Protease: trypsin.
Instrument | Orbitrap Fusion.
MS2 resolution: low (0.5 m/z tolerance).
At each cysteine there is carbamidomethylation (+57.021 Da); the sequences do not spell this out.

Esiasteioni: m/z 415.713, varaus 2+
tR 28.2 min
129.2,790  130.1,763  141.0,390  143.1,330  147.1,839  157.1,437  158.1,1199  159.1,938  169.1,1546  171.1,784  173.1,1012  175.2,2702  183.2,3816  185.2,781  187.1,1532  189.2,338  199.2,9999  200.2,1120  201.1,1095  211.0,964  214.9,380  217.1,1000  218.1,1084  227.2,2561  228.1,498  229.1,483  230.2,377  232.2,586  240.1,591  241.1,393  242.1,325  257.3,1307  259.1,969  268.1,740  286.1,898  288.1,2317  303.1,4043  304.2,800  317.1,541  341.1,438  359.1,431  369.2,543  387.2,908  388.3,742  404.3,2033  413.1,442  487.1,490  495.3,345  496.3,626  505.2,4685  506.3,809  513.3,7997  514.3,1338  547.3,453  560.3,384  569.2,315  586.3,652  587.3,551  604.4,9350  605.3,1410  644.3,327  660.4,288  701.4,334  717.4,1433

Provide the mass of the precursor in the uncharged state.
Subtract 1.00728 from the m/z and multiply the result by 2: 829.411 Da.

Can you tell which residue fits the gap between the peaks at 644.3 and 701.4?
Difference 57.1, in line with glycine (G) (residue mass 57.0).

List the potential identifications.
EGMPIGAR
Certainty: high, 99%
Competing matches: nothing close

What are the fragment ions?
  513.3 y5
  303.1 y3
  175.2 y1
  169.1 b2-H2O
  187.1 b2
  514.3 y5 M+1
  257.3 y5^2
  158.1 y1-NH3
  286.1 y3-NH3
  496.3 y5-NH3
  157.1 y1-H2O
  701.4 y7
  644.3 y6

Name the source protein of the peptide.
Large ribosomal subunit protein uL5 (rplE, A0QSG1), residues 88 to 95.

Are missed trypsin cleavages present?
Count: 0.